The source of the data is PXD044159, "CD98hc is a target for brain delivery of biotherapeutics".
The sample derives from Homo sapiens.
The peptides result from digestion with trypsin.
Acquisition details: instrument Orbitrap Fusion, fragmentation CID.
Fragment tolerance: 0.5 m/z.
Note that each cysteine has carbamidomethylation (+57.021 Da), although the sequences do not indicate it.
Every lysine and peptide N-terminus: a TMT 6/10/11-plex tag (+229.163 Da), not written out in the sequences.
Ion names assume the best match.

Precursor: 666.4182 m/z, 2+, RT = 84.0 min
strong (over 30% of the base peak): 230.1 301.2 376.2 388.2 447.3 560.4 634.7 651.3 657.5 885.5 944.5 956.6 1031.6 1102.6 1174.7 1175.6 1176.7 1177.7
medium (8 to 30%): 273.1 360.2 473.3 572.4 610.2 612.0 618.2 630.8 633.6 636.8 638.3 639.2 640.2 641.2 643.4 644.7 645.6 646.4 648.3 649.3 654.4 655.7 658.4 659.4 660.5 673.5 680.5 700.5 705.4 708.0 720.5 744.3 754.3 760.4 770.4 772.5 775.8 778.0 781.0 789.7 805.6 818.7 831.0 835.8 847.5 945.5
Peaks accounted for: 376.2 is y1 | 447.3 is y2 | 560.4 is y3 | 673.5 is y4 | 760.4 is y5 | 847.5 is y6 | 944.5 is y7 | 1031.6 is y8 | 301.2 is b1 | 388.2 is b2 | 572.4 is b4 | 659.4 is b5 | 772.5 is b6 | 885.5 is b7 | 956.6 is b8 | 273.1 is a1 | 360.2 is a2 | 657.5 is parent-H2O++ | 945.5 is y7 13C
First choice: ASPSSLLAK
Probability correct: 0.99
Modified residues: only the fixed ones
Monoisotopic mass: 1330.8226 Da
Error: -0.6 ppm
Matched intensity: 45%
Cleavages seen: 8 of 8
Protein match: Transmembrane protein 94 (TMEM94, Q12767)
Residues: 352-360
Observed mass: 1330.822 Da